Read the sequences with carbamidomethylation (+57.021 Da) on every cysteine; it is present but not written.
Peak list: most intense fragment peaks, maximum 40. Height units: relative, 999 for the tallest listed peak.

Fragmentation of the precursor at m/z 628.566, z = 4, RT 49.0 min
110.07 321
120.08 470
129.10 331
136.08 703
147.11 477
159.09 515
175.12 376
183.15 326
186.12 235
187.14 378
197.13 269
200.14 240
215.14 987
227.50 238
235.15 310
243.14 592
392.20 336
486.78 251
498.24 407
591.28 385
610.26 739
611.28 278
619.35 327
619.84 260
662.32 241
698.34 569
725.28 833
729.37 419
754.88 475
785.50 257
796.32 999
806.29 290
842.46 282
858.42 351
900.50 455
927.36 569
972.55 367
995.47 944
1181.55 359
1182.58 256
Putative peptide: IEQQYQNVLTLWHESHINMK, probability 0.99
Chemical formula: C112H171N31O33S; Share of listed intensity explained: 48%; Order taken from the database: I1-E2, Q3-Y5, Q6-V8, T10-L11, S15-I17, N18-M19
Interpreted peaks: [(110.07, "Imm-H"), (129.10, "y1-H2O"), (136.08, "Imm-Y"), (147.11, "y1"), (159.09, "Imm-W"), (215.14, "a2"), (243.14, "b2"), (392.20, "y3"), (498.24, "y8²⁺"), (591.28, "y9²⁺"), (662.32, "b5"), (698.34, "y11²⁺"), (729.37, "y6"), (754.88, "y12²⁺"), (858.42, "y7"), (995.47, "y8"), (1181.55, "y9")]

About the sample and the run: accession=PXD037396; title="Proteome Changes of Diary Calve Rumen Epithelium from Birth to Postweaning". Organism of origin: Bos taurus. Recorded for this sample: strain: Holstein; material: rumen epithelium. Digested with trypsin. The instrument was Q Exactive HF, and the fragmentation method was HCD.